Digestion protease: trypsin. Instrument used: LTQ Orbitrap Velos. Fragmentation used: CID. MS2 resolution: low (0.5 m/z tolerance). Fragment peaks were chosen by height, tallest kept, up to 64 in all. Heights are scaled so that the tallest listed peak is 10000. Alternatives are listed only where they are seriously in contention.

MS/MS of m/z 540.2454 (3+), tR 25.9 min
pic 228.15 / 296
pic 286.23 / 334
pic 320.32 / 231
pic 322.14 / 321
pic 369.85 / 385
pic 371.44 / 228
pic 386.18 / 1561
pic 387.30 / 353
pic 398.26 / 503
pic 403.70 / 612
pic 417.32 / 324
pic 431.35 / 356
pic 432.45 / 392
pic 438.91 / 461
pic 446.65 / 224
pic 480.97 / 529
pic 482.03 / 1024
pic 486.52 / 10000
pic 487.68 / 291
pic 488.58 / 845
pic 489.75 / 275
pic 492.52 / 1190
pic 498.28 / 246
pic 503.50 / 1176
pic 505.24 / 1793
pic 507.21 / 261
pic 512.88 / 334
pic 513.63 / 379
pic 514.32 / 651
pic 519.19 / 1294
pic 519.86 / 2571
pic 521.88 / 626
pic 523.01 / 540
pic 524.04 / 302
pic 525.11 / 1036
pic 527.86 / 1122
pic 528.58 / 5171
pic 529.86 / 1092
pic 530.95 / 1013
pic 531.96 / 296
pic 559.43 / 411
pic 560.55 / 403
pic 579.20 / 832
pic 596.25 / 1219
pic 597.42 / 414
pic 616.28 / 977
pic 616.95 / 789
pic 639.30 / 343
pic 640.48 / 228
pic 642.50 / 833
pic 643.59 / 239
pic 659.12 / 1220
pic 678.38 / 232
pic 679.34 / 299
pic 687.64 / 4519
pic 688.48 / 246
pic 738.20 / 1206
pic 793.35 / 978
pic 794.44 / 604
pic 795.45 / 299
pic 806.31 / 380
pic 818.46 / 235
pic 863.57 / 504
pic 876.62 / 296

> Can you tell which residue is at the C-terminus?
Arginine, R.

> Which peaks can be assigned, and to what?
322.14 -> y2; 386.18 -> y10³⁺; 482.03 -> y3; 519.86 -> b6; 579.20 -> y10²⁺ or y4-NH3; 596.25 -> y4; 597.42 -> y4+i; 659.12 -> y11²⁺; 687.64 -> y12²⁺; 738.20 -> y13²⁺ or b8-H2O; 806.31 -> y6

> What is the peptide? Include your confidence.
#1 SGTGC[Carbamidomethyl]GHVGPINC[Carbamidomethyl]FR - 99%

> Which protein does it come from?
Uncharacterized protein (HYQ45_014181, A0A8I3AIR0), residues 184 to 198; it is shared, with other genes numbering 2.

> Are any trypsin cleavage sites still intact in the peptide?
No site was missed.

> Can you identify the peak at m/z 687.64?
m/z 687.64 is identified as y12²⁺, representing the last 12 residues (GCGHVGPINCFR), charge 2+.